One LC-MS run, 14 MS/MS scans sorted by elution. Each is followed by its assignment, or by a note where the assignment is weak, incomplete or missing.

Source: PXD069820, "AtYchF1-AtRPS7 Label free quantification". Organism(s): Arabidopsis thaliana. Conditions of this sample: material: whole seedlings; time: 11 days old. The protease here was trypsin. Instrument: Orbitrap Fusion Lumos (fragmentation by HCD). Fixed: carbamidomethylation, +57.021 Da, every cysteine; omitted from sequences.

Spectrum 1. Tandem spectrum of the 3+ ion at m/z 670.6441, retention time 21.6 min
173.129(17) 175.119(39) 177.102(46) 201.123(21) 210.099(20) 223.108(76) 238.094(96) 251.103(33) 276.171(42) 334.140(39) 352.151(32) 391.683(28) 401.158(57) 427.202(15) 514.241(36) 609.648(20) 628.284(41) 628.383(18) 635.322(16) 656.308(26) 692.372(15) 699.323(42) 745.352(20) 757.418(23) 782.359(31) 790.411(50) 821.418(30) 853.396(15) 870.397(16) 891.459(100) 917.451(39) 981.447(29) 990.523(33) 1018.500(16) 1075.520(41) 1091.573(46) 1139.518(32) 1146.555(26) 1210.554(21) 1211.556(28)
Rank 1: (+43.01)-GHYLNATAGTCEEM(+15.99)IKR
Assignment confidence: 45%
Alternatives: (+43.01)-GHYLNATAGTCEEM(+15.99)LKR - 45%
Leucine and isoleucine cannot be told apart here.
Fragment annotation under the best match:
m/z 175.119: y1
m/z 210.099: a2
m/z 238.094: b2
m/z 391.683: b7-H2O++
m/z 401.158: b3
m/z 427.202: b8-H2O++
m/z 514.241: b4
m/z 628.284: b5
m/z 628.383: y5-CH4SO
m/z 656.308: y11++
m/z 692.372: y5
m/z 699.323: b6
m/z 757.418: y6-CH4SO
m/z 782.359: b7-H2O
m/z 821.418: y6
m/z 853.396: b8-H2O
m/z 917.451: y7-CH4SO
m/z 981.447: y7
m/z 1018.500: y8-CH4SO
m/z 1075.520: y9-CH4SO
m/z 1139.518: y9
m/z 1146.555: y10-CH4SO
m/z 1210.554: y10
m/z 1211.556: y10 isotope

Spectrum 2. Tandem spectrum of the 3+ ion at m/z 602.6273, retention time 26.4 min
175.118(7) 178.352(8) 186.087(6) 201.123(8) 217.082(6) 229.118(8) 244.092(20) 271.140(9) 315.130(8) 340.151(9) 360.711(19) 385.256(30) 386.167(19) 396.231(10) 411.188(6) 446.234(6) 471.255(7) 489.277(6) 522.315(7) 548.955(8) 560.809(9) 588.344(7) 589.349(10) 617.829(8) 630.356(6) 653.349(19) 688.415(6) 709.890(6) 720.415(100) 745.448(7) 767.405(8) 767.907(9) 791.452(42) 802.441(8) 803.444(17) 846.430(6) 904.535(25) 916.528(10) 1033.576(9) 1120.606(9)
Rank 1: SWEKENVSSEALEAAR
Assignment confidence: 70%
Fragment annotation:
m/z 175.118: y1
m/z 446.234: y4
m/z 630.356: y6
m/z 846.430: y8

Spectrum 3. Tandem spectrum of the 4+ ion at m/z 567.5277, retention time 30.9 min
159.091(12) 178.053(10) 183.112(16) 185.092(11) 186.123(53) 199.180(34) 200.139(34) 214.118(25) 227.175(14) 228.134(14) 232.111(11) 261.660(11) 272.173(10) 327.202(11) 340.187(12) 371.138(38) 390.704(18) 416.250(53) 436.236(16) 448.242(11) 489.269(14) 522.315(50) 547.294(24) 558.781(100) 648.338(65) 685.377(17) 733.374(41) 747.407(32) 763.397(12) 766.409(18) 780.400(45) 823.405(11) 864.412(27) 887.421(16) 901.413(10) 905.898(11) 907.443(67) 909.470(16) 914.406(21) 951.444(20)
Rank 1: NVIIWGN(+0.98)HSSSQYPDVNHAK
Assignment confidence: 45%
Alternatives: NVIIWGNHSSSQ(+0.98)YPDVNHAK - 10%
The peaks do not settle the modification site.
Fragment annotation under the best match:
m/z 159.091: W immonium
m/z 186.123: a2
m/z 200.139: y2-H2O
m/z 214.118: b2
m/z 327.202: b3
m/z 390.704: y7++
m/z 780.400: y7
m/z 905.898: y16-NH3++
m/z 914.406: y16++

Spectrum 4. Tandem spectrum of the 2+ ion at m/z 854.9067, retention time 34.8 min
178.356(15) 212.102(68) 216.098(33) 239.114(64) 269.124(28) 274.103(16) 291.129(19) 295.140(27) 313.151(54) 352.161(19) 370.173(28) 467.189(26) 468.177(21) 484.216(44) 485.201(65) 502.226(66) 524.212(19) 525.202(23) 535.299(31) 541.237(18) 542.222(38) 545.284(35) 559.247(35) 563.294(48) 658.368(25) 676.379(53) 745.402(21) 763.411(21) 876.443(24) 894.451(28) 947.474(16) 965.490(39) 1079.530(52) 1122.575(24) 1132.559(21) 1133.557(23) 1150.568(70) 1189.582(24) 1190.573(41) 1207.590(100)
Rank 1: HTGPGILSMANAGPNTNG
Assignment confidence: 99%
Fragment annotation:
m/z 212.102: int PN
m/z 216.098: int NT
m/z 239.114: b2
m/z 269.124: int GPN
m/z 274.103: y3-NH3
m/z 291.129: y3
m/z 295.140: int PNT-H2O
m/z 313.151: int PNT
m/z 370.173: int GPNT
m/z 484.216: y5-H2O
m/z 485.201: y5-NH3
m/z 502.226: y5
m/z 535.299: a6
m/z 541.237: y6-H2O
m/z 542.222: y6-NH3
m/z 545.284: b6-H2O
m/z 559.247: y6
m/z 563.294: b6
m/z 658.368: b7-H2O
m/z 676.379: b7
m/z 745.402: b8-H2O
m/z 763.411: b8
m/z 876.443: b9-H2O
m/z 894.451: b9
m/z 947.474: b10-H2O
m/z 965.490: b10
m/z 1079.530: b11
m/z 1122.575: a12
m/z 1132.559: b12-H2O
m/z 1133.557: b12-H2O isotope
m/z 1150.568: b12
m/z 1189.582: b13-H2O
m/z 1190.573: b13-NH3
m/z 1207.590: b13

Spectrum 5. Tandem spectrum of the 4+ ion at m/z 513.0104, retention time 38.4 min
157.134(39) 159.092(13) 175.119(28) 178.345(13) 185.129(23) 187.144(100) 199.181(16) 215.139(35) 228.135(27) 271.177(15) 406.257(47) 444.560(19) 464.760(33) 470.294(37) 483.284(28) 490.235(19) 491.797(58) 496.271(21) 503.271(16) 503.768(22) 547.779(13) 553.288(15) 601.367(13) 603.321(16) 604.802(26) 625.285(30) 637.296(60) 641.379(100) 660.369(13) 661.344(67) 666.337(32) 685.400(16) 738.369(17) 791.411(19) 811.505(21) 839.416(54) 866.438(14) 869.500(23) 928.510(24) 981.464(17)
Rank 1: KTMEINPENSIMDELRK as its M+1 isotope
Assignment confidence: 90%
Fragment annotation:
m/z 444.560: y11+++
m/z 490.235: b4
m/z 496.271: y8++
m/z 553.288: y9++
m/z 603.321: b5
m/z 660.369: y5
m/z 666.337: y11++
m/z 791.411: y6

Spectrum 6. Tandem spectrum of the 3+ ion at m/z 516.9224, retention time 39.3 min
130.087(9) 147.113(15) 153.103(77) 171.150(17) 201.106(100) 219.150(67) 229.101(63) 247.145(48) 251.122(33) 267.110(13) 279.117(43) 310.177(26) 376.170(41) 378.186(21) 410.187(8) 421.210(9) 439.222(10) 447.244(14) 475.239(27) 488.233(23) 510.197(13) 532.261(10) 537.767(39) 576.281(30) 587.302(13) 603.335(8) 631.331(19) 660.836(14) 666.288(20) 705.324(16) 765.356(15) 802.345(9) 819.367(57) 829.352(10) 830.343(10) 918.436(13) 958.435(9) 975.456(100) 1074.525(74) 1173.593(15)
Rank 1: PMFVVGVNEHEYK
Assignment confidence: 99%
Fragment annotation:
m/z 130.087: y1-NH3
m/z 147.113: y1
m/z 201.106: a2
m/z 219.150: int FV-CO
m/z 229.101: b2
m/z 247.145: int FV
m/z 251.122: int MF-CO
m/z 267.110: int EH
m/z 279.117: int MF
m/z 310.177: y2
m/z 376.170: b3
m/z 378.186: int MFV
m/z 410.187: y6++
m/z 421.210: y3-H2O
m/z 439.222: y3
m/z 447.244: a4
m/z 475.239: b4
m/z 488.233: y8++
m/z 510.197: int NEHE
m/z 537.767: y9++
m/z 576.281: y4
m/z 587.302: y10++
m/z 603.335: a6
m/z 631.331: b6
m/z 660.836: y11++
m/z 705.324: y5
m/z 802.345: y6-NH3
m/z 819.367: y6
m/z 918.436: y7
m/z 958.435: y8-NH3
m/z 975.456: y8
m/z 1074.525: y9
m/z 1173.593: y10

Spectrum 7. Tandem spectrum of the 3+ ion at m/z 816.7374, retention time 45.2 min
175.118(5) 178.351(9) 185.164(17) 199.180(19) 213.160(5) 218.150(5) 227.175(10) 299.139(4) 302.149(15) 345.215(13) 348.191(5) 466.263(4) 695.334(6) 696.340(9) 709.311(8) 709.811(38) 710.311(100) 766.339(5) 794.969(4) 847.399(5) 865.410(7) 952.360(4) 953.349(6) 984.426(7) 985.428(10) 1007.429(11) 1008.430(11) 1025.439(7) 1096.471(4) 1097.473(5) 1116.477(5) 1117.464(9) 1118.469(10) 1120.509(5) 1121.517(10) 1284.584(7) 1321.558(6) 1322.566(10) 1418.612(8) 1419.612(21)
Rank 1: unidentified

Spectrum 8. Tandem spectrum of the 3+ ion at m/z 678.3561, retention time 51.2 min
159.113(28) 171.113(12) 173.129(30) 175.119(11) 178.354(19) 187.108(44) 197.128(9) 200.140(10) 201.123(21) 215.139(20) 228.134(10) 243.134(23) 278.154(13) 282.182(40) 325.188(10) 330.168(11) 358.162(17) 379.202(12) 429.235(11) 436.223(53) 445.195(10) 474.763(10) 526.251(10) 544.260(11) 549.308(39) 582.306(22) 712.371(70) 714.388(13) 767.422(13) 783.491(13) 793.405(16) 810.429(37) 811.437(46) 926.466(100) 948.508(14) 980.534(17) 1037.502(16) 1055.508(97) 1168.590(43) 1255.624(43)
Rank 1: LGANVGSAQGPTGLGK(+43.01)YLMR
Assignment confidence: 40%
Fragment annotation:
m/z 171.113: b2
m/z 175.119: y1
m/z 582.306: y4
m/z 793.405: y6-NH3
m/z 810.429: y6
m/z 980.534: y8

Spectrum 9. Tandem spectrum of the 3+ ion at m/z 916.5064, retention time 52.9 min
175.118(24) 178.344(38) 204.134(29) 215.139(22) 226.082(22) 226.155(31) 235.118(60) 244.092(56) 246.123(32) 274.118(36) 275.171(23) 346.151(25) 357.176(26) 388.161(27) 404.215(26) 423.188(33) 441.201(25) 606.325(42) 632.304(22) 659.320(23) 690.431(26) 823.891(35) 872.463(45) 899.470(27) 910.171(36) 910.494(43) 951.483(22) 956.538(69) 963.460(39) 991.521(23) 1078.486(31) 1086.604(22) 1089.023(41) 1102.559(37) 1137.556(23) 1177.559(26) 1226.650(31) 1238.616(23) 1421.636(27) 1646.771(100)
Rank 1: HPEAVTVVTGIVGCAGLKPTVAAIEAGK as its M+2 isotope
Assignment confidence: 60%
Fragment annotation:
m/z 204.134: y2
m/z 235.118: b2
m/z 275.171: y3
m/z 346.151: b3-H2O
m/z 404.215: y4
m/z 910.171: p-NH3+++
m/z 956.538: y10
m/z 991.521: b10
m/z 1086.604: b11-H2O

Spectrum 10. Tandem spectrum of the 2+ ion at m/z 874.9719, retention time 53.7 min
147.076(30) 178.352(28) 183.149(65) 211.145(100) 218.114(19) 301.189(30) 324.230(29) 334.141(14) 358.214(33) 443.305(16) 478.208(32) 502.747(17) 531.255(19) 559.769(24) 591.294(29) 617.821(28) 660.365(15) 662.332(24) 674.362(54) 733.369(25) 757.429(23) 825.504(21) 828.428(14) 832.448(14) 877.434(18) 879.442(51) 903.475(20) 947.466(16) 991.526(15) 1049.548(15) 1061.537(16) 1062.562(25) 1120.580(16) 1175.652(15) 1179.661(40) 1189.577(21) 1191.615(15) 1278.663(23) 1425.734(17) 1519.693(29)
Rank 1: IPLFSAAGLPHNEIAAQ
Assignment confidence: 99%
Fragment annotation:
m/z 147.076: y1
m/z 183.149: a2
m/z 211.145: b2
m/z 218.114: y2
m/z 324.230: b3
m/z 358.214: int PLF
m/z 478.208: int PHNE
m/z 591.294: int PHNEI
m/z 662.332: int PHNEIA
m/z 674.362: b13++
m/z 757.429: b8
m/z 879.442: y8
m/z 1049.548: y10
m/z 1120.580: y11
m/z 1191.615: y12
m/z 1278.663: y13
m/z 1425.734: y14

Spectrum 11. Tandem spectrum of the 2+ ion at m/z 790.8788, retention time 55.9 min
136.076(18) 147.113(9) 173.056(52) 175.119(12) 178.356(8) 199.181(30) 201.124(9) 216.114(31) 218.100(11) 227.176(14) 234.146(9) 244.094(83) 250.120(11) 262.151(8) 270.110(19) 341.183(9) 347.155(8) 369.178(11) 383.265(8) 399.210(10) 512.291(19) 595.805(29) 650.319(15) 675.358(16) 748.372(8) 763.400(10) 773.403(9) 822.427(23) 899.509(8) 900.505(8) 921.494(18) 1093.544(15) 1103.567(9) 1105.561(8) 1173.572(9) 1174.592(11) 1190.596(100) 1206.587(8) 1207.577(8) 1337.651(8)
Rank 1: (+43.01)-EAFPGDVFYLHSR
Assignment confidence: 90%
Fragment annotation:
m/z 136.076: Y immonium
m/z 173.056: b1
m/z 175.119: y1
m/z 244.094: b2
m/z 262.151: y2
m/z 270.110: int PGD
m/z 369.178: int PGDV
m/z 399.210: y3
m/z 512.291: y4
m/z 595.805: y10++
m/z 675.358: y5
m/z 822.427: y6
m/z 921.494: y7
m/z 1093.544: y9
m/z 1173.572: y10-NH3
m/z 1190.596: y10

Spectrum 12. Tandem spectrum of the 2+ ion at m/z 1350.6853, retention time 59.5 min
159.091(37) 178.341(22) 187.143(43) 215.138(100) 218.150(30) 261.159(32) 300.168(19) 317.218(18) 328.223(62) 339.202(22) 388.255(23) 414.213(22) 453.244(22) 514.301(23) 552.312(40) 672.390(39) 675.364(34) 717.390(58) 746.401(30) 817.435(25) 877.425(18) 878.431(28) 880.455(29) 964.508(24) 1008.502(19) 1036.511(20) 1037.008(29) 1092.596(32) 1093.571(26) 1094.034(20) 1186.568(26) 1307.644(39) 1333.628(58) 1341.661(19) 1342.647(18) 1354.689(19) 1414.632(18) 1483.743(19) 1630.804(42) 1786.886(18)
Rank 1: TIIWNGPMGVFEFDKFAAGTEAVAK as its M+1 isotope
Assignment confidence: 99%
Fragment annotation:
m/z 159.091: W immonium
m/z 187.143: a2
m/z 215.138: b2
m/z 218.150: y2
m/z 300.168: int IW
m/z 317.218: y3
m/z 328.223: b3
m/z 388.255: y4
m/z 414.213: int IWN
m/z 514.301: b4
m/z 675.364: y7
m/z 746.401: y8
m/z 817.435: y9
m/z 964.508: y10
m/z 1036.511: y20++
m/z 1037.008: y20++ isotope
m/z 1092.596: y11
m/z 1186.568: y22++
m/z 1341.661: p-NH3++
m/z 1354.689: y13
m/z 1483.743: y14
m/z 1630.804: y15
m/z 1786.886: y17

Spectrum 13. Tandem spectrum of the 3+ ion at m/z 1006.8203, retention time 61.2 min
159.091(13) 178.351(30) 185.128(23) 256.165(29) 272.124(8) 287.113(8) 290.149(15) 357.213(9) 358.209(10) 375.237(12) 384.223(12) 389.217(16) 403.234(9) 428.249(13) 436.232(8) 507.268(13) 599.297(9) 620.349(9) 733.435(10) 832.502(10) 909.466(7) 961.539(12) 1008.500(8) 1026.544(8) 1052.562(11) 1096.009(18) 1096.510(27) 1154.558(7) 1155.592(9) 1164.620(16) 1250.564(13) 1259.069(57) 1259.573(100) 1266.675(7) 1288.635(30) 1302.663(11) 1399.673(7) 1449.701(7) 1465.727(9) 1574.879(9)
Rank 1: IAAFVPNDGCLNYIEENDEVLIAGFGR with a sodium ion in place of a proton (+21.982 Da); the site is not settled
Assignment confidence: 40%
Fragment annotation:
m/z 185.128: b2
m/z 256.165: b3
m/z 290.149: int AAF
m/z 375.237: a4
m/z 389.217: int AAFV
m/z 403.234: b4
m/z 436.232: y4
m/z 507.268: y5
m/z 620.349: y6
m/z 733.435: y7
m/z 832.502: y8
m/z 961.539: y9
m/z 1096.009: y19++
m/z 1096.510: y19++ isotope
m/z 1250.564: y22-NH3++
m/z 1259.069: y22++
m/z 1259.573: y22++ isotope

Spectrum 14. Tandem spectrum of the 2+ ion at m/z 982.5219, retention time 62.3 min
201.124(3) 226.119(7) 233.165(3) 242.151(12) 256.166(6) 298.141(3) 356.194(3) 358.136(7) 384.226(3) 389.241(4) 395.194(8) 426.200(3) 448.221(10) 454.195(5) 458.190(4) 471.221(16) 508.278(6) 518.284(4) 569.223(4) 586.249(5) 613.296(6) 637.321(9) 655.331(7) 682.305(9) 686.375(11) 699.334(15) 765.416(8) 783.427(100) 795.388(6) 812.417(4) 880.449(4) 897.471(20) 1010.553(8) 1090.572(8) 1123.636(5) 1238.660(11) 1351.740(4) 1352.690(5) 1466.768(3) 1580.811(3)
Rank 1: (+43.01)-VLQNDIDLLNPPAELEK
Assignment confidence: 85%
Fragment annotation:
m/z 242.151: int LQ
m/z 256.166: b2
m/z 298.141: int PAE
m/z 356.194: int LQN
m/z 358.136: int QND
m/z 384.226: b3
m/z 389.241: y3
m/z 395.194: int PPAE
m/z 458.190: int NDID
m/z 471.221: int LQND
m/z 508.278: int PPAEL
m/z 518.284: y4
m/z 613.296: b5
m/z 637.321: int PPAELE
m/z 686.375: y6
m/z 765.416: y7-H2O
m/z 783.427: y7
m/z 880.449: y8-NH3
m/z 897.471: y8
m/z 1010.553: y9
m/z 1123.636: y10
m/z 1238.660: y11
m/z 1351.740: y12
m/z 1466.768: y13
m/z 1580.811: y14